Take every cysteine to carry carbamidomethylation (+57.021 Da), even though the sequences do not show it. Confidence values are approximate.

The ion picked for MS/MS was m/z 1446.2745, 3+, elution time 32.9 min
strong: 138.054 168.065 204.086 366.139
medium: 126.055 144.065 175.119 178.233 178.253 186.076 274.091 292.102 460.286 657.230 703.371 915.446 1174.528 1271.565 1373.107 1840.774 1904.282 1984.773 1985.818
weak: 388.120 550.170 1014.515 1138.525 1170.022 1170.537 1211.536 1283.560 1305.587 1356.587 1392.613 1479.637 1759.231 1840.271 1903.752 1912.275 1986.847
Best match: GLTFQQNASSMCVPDQDTAIR, glycosylated (about 1997 Da of glycan, composition uncertain), taking the precursor as the M+1 isotope peak
Estimated confidence: fairly high, 90%
Precursor neutral mass: 4335.802 Da
Interpreted peaks: y(1) +R 175.119, y(4) +TAI 460.286, y(6) +QD 703.371, y(8) +PD 915.446, y(9) +V 1014.515, y(11) +MC 1305.587, y(12) +S 1392.613, y(13) +S 1479.637, ox HexNAc fragment 138.054, ox HexNAc fragment 144.065, ox HexNAc-2H2O 168.065, ox HexNAc-H2O 186.076, ox HexNAc 204.086, ox HexHexNAc 366.139, Y0 2+ 1170.022, Y1 2+ 1271.565, Y2 2+ 1373.107

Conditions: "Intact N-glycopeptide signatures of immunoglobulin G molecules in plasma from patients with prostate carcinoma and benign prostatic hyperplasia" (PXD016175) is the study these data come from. The sample: organism: Homo sapiens; material: blood plasma, purified IgG; clinical group: prostate carcinoma; extract: HILIC N-glycopeptide enrichment. Digest: trypsin. Instrument = Orbitrap Fusion Lumos; fragmentation = HCD.